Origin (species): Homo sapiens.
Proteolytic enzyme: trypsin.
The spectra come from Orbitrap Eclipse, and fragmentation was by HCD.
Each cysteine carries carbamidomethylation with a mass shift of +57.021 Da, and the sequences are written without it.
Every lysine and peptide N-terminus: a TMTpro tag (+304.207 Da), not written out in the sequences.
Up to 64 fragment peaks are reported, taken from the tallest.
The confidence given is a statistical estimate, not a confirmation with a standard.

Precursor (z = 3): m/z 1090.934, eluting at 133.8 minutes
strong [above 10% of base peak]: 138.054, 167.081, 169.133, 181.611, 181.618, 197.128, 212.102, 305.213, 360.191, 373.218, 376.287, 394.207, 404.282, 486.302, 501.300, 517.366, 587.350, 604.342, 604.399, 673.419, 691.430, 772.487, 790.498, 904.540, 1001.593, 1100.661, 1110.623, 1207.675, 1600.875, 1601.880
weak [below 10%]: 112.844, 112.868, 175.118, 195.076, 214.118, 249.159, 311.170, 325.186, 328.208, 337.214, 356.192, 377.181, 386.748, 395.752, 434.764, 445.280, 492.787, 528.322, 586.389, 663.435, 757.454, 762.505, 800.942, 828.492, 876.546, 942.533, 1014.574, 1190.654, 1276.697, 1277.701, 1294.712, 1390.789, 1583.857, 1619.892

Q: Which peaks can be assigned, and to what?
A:
175.118  y1
373.218  y3
486.302  y4
587.350  y5
757.454  y7
828.492  y8
942.533  y9
1110.623  y11
1207.675  y12
604.342  y12^2
404.282  b1
517.366  b2
604.399  b3
691.430  b4
790.498  b5
904.540  b6
1001.593  b7
1100.661  b8
356.192  y3-NH3
1190.654  y12-NH3
1276.697  y13-H3PO4
1600.875  y16-H3PO4
800.942  y16-H3PO4^2
586.389  b3-H2O
673.419  b4-H2O
772.487  b5-H2O
376.287  a1
663.435  a4
762.505  a5
876.546  a6
169.133  PV-CO internal
197.128  PV internal
212.102  NP internal
214.118  VN internal
311.170  VNP internal
325.186  IPN internal
360.191  PVY internal
305.213  tag ion
1277.701  y13-H3PO4+i
1601.880  y16-H3PO4+i

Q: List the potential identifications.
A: {"VLSSVNPVPVYIPNLS(+79.97)PPANAGITLPTR": 0.85, "VLSSVNPVPVY(+79.97)IPNLSPPANAGITLPTR": 0.15}